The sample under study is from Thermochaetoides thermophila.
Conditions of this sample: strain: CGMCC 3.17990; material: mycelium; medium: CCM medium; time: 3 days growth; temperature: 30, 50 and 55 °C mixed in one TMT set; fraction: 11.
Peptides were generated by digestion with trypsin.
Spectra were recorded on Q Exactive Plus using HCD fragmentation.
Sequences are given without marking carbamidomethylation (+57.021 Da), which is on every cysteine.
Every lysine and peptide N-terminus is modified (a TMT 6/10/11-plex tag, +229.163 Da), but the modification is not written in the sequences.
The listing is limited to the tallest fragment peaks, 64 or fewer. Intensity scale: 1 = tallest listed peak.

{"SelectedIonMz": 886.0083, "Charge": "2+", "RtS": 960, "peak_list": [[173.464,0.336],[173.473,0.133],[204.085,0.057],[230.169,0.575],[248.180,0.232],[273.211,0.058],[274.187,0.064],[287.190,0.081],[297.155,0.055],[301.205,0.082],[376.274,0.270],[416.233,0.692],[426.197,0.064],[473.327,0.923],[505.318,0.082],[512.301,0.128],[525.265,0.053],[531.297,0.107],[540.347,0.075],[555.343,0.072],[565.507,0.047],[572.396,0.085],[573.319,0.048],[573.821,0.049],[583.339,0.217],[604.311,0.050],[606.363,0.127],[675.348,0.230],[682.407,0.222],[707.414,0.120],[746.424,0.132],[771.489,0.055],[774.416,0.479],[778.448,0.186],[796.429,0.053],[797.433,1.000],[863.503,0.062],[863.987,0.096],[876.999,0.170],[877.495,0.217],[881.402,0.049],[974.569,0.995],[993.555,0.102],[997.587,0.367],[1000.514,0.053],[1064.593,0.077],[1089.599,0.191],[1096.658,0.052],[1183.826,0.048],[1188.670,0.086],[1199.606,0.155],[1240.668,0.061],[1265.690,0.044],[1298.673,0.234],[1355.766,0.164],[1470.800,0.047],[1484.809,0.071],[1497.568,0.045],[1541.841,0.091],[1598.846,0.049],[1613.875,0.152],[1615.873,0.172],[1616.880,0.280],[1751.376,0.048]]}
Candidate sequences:
  GPQAVDPVATTEK - 90%
Modifications: only the fixed ones | Chemical formula: C72[13C]8H133N17[15N]2O25 | Intensity explained: 44% | Backbone bonds with an ion: 10 of 12 | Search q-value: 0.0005 | Source protein: Putative siderochrome-iron transporter protein (CTHT_0039740, G0S4D0) | Position in protein: 25-37 | Protein's organism: Chaetomium thermophilum | Precursor neutral mass: 1770.002 Da | Order not shown by the fragments: P2-Q3, P7-V8
Marked peaks: 230.169 [tag ion], 287.190 [b1], 297.155 [internal-PQA], 376.274 [y1], 505.318 [y2], 512.301 [b3], 555.343 [a4], 583.339 [b4], 606.363 [y3], 682.407 [b5], 707.414 [y4], 778.448 [y5], 797.433 [b6], 876.999 [p-H2O^2+], 877.495 [p-NH3^2+], 974.569 [y7], 993.555 [b8], 1064.593 [b9], 1089.599 [y8], 1188.670 [y9], 1484.809 [y12]